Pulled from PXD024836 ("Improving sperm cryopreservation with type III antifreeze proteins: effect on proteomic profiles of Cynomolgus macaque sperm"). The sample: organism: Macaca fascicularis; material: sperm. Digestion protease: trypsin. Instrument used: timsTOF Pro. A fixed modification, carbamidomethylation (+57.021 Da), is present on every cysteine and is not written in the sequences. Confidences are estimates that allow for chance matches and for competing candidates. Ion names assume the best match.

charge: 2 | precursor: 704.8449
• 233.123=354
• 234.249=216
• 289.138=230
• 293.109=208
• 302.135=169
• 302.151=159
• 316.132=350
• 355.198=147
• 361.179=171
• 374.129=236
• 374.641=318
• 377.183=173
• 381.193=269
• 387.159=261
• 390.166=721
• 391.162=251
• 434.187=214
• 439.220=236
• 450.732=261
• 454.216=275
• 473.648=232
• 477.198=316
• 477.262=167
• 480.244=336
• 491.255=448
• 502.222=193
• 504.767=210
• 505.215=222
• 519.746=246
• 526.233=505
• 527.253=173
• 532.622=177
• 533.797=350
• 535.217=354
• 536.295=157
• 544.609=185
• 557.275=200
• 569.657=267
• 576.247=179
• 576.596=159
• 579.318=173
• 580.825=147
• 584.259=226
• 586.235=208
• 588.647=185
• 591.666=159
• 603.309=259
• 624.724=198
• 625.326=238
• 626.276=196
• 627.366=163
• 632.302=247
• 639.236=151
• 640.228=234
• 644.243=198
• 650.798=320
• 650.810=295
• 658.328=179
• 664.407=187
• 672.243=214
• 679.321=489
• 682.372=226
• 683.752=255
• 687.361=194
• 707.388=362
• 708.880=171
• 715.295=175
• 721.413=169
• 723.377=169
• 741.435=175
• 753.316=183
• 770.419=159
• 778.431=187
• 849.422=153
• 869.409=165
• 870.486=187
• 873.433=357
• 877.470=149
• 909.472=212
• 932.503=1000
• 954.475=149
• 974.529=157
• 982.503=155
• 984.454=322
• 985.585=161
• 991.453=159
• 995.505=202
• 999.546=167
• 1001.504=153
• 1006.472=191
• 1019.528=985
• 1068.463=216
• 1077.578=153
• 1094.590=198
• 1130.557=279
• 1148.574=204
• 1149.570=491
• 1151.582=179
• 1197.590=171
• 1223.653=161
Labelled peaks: 536.295: y4 | 778.431: y6 +LE | 932.503: y8 +GP | 1019.528: y9 +S | 1148.574: y10 +E | 390.166: b3 +PYE | 477.198: b4 +S | 1130.557: y10-H2O | 233.123: a2
Proposed peptide: PYESGPLEEFLK [35%]
Neutral mass: 1407.675 Da